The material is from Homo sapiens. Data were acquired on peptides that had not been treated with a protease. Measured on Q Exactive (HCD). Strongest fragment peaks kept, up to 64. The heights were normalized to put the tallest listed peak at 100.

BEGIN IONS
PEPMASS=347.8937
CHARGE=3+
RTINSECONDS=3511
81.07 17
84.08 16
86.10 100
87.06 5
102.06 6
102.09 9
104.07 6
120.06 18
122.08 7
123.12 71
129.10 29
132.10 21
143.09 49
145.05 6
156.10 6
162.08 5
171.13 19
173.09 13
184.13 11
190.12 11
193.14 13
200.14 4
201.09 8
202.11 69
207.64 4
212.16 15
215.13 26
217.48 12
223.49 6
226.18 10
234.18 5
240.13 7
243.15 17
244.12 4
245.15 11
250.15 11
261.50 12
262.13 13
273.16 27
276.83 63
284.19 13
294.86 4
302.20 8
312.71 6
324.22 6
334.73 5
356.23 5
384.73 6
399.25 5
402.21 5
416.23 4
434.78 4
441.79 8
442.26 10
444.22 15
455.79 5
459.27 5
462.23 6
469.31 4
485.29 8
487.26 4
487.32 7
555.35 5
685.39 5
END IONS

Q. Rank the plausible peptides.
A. AEKIIKNLI
Probability correct: 0.85
Next best: AEKLLKNLI (0.15)
The I/L forms fit the peaks equally well.

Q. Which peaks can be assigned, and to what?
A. 132.10 is y1 +I, 487.32 is y4 +KNL, 324.22 is y8(3+), 201.09 is b2 +AE, 442.26 is b4 +KI, 555.35 is b5 +I, 399.25 is b7(2+) +KN, 455.79 is b8(2+) +L, 469.31 is y4-18, 173.09 is a2, 84.08 is imm. K-17, 86.10 is imm. L/I, 87.06 is imm. N, 102.06 is imm. E